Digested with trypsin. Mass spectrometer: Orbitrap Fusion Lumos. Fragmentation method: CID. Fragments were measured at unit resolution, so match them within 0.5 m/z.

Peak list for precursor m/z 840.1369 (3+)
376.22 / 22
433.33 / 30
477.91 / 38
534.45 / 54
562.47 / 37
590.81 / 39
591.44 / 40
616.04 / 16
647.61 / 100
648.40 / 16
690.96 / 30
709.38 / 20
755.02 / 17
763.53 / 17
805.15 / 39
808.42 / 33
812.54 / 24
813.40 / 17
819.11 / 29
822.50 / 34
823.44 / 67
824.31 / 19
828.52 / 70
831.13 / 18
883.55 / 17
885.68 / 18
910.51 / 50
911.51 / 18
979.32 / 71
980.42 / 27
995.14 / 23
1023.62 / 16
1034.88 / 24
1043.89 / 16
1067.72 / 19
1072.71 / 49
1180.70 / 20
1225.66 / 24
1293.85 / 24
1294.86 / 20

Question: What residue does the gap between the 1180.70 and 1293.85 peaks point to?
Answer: The two peaks differ by 113.15; this matches leucine or isoleucine (L/I), residue mass 113.08.

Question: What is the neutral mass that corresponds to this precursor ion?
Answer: 2517.389 Da. Working: subtract the proton mass 1.00728 from the m/z, then multiply by 3.

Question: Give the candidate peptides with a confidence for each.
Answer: (tmt)-LQNGLQALLISDLSNM(ox)EGK(tmt)
Confidence: 0.99
Close rivals: -

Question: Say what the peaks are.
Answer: {"376.22": "y(1)", "433.33": "y(2)", "562.47": "y(3)", "709.38": "y(4)", "823.44": "y(5)", "910.51": "y(6)", "1023.62": "y(7)", "1225.66": "y(9)", "883.55": "b(6)", "477.91": "b(7)²⁺", "1067.72": "b(8)", "534.45": "b(8)²⁺", "1180.70": "b(9)", "590.81": "b(9)²⁺", "1293.85": "b(10)", "647.61": "b(10)²⁺", "690.96": "b(11)²⁺", "805.15": "b(13)²⁺", "979.32": "b(16)²⁺", "1043.89": "b(17)²⁺", "1034.88": "b(17)-H2O²⁺", "824.31": "y(5)+i", "911.51": "y(6)+i", "1294.86": "b(10)+i"}

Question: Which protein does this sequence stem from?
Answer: Nardilysin (NRDC, O43847), residues 118 to 136.